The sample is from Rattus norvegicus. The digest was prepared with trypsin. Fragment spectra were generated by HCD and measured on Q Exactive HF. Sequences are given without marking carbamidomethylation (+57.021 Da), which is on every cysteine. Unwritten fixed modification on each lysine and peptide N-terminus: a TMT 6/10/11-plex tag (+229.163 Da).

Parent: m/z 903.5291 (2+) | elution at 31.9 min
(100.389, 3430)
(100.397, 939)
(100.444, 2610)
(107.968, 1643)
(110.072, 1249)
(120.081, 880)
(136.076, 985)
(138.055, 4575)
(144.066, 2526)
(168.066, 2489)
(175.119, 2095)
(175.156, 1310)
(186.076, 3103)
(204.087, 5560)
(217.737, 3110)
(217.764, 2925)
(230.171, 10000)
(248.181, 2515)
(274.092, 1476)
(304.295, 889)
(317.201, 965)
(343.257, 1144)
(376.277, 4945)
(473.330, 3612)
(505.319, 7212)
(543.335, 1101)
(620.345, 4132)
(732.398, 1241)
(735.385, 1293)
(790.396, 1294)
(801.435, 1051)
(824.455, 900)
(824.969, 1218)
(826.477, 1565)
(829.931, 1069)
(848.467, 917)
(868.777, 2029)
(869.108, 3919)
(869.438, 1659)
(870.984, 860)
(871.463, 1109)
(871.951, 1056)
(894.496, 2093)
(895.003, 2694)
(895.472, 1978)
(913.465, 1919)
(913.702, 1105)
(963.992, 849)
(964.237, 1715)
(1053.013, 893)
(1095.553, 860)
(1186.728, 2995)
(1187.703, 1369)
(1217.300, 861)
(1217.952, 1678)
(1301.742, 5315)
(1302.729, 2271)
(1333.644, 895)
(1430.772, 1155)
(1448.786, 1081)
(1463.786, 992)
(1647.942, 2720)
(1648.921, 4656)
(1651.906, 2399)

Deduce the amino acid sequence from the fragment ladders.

Charge 2+ and m/z 903.5291 put the neutral mass of the precursor at 1805.044 Da.

y series (read from the C-terminus; start 19.018, water plus a proton):
y1 376.277: +357.259 = K(+229.16)
y2 505.319: +129.042 = E
y3 620.345: +115.026 = D
y4 735.385: +115.040 = D
y5 848.467: +113.082 = L/I
Whole peptide (MH+) minus the last y ion: 957.58 = residues left unassigned

b ions read from the N-terminal end; the starting point is a proton (1.007):
b1 343.257: +342.250 = L/I with the terminal +229.16
b? 1186.728: +843.471 = residues left unassigned
b? 1301.742: +115.014 = D
b? 1430.772: +129.030 = E
Gap between the last b ion and the whole peptide (MH+, less water): 357.27 = K(+229.16)

Joining the ladders at b 343.257 and y 848.467: 615.33 = residues left unassigned

These singly charged ions give only part of the sequence: L[gap 615.33]LDDEK. Read L as L or I.

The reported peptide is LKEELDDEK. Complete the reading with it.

K[TMT6plex]EE weighs 615.343, for the gap of 615.33.
Calculated mass 1805.039 Da; observed 1805.044 Da.

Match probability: 99%
Assignments: tag ion 230.171 | b1+ 343.257 | y1+ 376.277 | y2+ 505.319 | y3+ 620.345 | y8++ 732.398 | y4+ 735.385 | y5+ 848.467 | prec-NH3++ 895.003 | b6+ 1186.728 | b7+ 1301.742 | b8+ 1430.772 | y8+ 1463.786